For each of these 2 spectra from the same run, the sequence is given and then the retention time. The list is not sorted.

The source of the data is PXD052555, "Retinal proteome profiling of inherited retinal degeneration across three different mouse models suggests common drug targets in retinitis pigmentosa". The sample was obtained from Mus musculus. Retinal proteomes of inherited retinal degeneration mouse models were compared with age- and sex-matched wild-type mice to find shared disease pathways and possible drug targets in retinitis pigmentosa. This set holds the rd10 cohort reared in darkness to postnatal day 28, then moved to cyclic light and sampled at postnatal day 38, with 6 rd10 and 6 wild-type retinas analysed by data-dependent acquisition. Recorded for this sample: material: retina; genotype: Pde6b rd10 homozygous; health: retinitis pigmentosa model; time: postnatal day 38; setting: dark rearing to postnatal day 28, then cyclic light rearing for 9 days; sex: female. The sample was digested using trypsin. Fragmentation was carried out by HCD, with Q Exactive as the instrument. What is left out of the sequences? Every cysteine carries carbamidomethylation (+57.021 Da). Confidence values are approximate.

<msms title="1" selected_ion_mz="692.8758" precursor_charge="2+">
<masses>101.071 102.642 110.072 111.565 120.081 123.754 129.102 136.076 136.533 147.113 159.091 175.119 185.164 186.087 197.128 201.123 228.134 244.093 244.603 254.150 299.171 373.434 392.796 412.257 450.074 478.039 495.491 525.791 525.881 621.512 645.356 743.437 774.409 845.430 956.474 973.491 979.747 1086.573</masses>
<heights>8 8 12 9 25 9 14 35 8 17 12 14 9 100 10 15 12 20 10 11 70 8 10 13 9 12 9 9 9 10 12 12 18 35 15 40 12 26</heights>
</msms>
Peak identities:
- 101.071: imm(Q)
- 175.119: y1
- 186.087: b2
- 228.134: internal NL
- 299.171: b3
- 412.257: b4
- 645.356: y5
- 774.409: y6
- 845.430: y7
- 956.474: y8-17
- 973.491: y8
- 1086.573: y9
Hits:
#1 ANLLQAEVEELR	0.99
Eluted at 108.3 min

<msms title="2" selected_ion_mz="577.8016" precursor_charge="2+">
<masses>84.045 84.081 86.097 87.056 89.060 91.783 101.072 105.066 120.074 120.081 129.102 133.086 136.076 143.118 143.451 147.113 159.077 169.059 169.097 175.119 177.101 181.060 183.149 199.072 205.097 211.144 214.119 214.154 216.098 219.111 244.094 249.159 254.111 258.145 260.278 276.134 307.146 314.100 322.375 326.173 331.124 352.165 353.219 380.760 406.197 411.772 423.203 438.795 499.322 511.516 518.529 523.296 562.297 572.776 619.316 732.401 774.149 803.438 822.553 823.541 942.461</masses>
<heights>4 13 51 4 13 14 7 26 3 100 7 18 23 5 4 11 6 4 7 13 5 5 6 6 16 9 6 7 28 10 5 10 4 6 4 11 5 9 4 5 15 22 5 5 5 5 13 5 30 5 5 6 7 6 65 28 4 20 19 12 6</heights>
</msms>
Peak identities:
- 84.045: imm(Q-17)
- 86.097: imm(L/I)
- 101.072: imm(Q)
- 120.081: imm(F)
- 175.119: y1
- 177.101: a2
- 205.097: b2
- 216.098: internal SQ
- 219.111: internal FA
- 258.145: internal IGS
- 276.134: internal GFA
- 352.165: b3
- 423.203: b4
- 562.297: y5
- 619.316: y6
- 732.401: y7
- 803.438: y8
Hits:
#1 FGFAIGSQTAR	0.99
Eluted at 77.4 min